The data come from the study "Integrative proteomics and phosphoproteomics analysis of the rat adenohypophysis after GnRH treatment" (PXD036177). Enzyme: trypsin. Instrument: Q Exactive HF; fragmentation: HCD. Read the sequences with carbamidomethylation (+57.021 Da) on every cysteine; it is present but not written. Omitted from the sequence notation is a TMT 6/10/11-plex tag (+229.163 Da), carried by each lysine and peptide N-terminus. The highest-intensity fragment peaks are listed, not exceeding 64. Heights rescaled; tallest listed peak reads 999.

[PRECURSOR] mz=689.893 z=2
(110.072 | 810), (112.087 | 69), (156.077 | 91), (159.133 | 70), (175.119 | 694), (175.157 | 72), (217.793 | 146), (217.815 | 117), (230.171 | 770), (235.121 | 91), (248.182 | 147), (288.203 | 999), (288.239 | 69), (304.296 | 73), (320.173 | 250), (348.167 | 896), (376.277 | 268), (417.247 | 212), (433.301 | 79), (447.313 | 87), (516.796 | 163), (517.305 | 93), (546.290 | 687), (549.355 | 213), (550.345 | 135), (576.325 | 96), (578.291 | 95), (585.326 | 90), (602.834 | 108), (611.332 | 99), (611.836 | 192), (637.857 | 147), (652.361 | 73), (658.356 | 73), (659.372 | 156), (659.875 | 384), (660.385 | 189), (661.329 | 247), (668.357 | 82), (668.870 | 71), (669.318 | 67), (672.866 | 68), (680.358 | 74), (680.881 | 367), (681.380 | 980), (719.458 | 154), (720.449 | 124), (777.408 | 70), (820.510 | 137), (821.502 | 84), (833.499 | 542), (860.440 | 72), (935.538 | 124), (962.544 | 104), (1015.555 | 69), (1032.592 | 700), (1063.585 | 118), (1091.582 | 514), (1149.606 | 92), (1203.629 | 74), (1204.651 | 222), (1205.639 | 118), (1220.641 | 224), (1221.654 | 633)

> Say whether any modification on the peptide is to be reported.
No, none to report.

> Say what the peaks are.
175.119 → y1 +R
288.203 → y2 +L
417.247 → y3 +E
546.290 → y4 +E
833.499 → b3 +MKD
962.544 → b4 +E
1091.582 → b5 +E
602.834 → b6++ +L
1063.585 → a5
680.881 → precursor-H2O++
681.380 → precursor-NH3++
112.087 → R-NH3 immonium
230.171 → whole tag

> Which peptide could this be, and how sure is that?
MKDEELR
Assignment confidence: highly likely

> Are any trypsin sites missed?
The number of missed sites is 1: after K2.

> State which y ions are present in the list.
y1, y2, y3 and y4.